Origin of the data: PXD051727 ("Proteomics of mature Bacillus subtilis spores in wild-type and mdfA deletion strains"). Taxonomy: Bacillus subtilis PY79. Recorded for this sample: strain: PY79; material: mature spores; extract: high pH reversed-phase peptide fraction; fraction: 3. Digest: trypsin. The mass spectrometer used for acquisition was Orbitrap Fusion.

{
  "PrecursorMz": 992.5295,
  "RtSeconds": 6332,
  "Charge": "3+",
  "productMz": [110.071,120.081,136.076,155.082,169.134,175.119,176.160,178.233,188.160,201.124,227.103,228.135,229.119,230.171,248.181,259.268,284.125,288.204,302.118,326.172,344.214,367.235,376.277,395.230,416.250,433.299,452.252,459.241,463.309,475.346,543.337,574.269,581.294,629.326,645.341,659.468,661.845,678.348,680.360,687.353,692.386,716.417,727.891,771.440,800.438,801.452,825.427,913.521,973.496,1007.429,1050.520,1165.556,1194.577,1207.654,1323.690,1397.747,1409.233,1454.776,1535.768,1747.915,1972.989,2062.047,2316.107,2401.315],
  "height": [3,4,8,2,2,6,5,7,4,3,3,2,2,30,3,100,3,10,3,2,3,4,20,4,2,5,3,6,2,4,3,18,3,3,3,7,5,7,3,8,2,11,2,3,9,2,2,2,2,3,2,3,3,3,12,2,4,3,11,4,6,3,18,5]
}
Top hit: (+229.16)-NDDIIISSGYTIGPFEVEDALVK(+229.16), carrying a sodium ion in place of a proton (+21.982 Da) at an undetermined site
Conf.: 90%
Competing matches: none
Protein: Uncharacterized acyl--CoA ligase YtcI (ytcI, C0SPB0); Position in protein: 417-439; Organism: Bacillus subtilis
Labelled peaks:
230.171,tag ion
376.277,y1
574.269,b3
800.438,b5
687.353,b4
136.076,immonium Y
659.468,y4
459.241,b2
120.081,immonium F
475.346,y2
1454.776,y11
344.214,b1
913.521,b6
727.891,y11 2+
1397.747,y10